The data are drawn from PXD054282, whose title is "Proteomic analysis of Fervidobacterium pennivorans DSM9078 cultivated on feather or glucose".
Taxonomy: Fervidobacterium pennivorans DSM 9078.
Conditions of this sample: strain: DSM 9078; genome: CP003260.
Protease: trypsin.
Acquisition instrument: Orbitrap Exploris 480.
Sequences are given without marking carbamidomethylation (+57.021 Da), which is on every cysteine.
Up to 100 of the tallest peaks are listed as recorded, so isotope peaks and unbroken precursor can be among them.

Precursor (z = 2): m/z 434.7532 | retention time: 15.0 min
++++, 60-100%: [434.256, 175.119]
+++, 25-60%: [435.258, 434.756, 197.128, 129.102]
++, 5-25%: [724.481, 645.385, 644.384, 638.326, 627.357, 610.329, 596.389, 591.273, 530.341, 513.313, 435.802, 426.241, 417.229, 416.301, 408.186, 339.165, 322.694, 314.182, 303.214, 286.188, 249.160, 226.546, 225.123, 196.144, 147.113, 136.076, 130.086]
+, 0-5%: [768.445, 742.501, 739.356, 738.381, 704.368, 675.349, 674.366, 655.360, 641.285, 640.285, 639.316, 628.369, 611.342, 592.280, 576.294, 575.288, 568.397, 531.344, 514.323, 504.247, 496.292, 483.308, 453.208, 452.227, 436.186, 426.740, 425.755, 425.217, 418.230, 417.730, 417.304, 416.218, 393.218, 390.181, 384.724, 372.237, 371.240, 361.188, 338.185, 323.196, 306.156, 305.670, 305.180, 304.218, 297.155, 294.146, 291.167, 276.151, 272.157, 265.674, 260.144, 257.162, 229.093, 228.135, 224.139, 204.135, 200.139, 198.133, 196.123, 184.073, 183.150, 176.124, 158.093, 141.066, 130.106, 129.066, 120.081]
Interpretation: [-17.0265]-QLNNLKR, probability 0.99
Mods: cyclisation to pyroglutamate on the N-terminus; Intensity explained: 42%; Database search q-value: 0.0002; From protein: S-layer protein (Ferpe_1133, H9UCJ1); Position in protein: 150-156; Protein's organism: Fervidobacterium pennivorans; Measured neutral mass: 867.492 Da; Residues the ladder does not order: Q1-L2
Assigned peaks: 158.093 y1-17 | 175.119 y1 | 176.124 y1+i | 197.128 a2 | 198.133 a2+i | 200.139 LN-28 internal | 225.123 b2 | 228.135 LN internal | 229.093 NN internal | 257.162 y4-17^2 | 265.674 y4^2 | 286.188 y2-17 | 303.214 y2 | 304.218 y2+i | 314.182 y5-17^2 | 322.694 y5^2 | 323.196 y5^2+i | 339.165 b3 | 416.301 y3 | 417.304 y3+i | 425.217 a4 | 425.755 parent-18^2 | 426.241 parent-17^2 | 426.740 parent-17^2+i | 434.756 parent^2 | 453.208 b4 | 513.313 y4-17 | 530.341 y4 | 531.344 y4+i | 627.357 y5-17 | 644.384 y5 | 645.385 y5+i